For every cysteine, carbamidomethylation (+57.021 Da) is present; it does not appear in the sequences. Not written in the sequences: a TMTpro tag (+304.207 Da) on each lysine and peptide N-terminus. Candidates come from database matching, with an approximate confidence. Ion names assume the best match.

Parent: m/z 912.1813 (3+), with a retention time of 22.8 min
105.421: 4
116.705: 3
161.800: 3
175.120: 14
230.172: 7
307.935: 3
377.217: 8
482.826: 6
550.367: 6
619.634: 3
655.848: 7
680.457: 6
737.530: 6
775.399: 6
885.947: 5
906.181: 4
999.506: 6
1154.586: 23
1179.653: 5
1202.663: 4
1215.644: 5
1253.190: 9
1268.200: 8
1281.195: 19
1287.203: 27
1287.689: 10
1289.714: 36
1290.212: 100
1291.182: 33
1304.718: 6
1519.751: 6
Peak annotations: 175.120 is y1, 377.217 is y3, 775.399 is y7, 1154.586 is y11, 655.848 is y12^2, 885.947 is y16^2, 999.506 is y18^2, 482.826 is b3^2, 1179.653 is b16^2, 1519.751 is y14-NH3, 906.181 is precursor-H2O^3
Top hit: KVQYAPERPGPQPTAETTR
Confidence: good
Other candidates: none found
Modified residues: only the fixed ones | Molecular formula: C108[13C]14H198N30[15N]4O36 | Calculated monoisotopic mass: 2733.5059 Da | Share of listed intensity explained: 23% | Bonds covered: 7 of 18 | Protein match: Beta-arrestin-1 (Arrb1, Q8BWG8) | Protein positions: 170-188 | Protein's organism: Mus musculus

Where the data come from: The specimen is from Mus musculus. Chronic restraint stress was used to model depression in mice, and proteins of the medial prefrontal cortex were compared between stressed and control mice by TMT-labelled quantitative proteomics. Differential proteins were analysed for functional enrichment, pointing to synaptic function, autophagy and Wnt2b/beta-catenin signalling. The sample: material: medial prefrontal cortex. Digestion protease: trypsin. Tandem mass spectra were obtained on Orbitrap Fusion Lumos.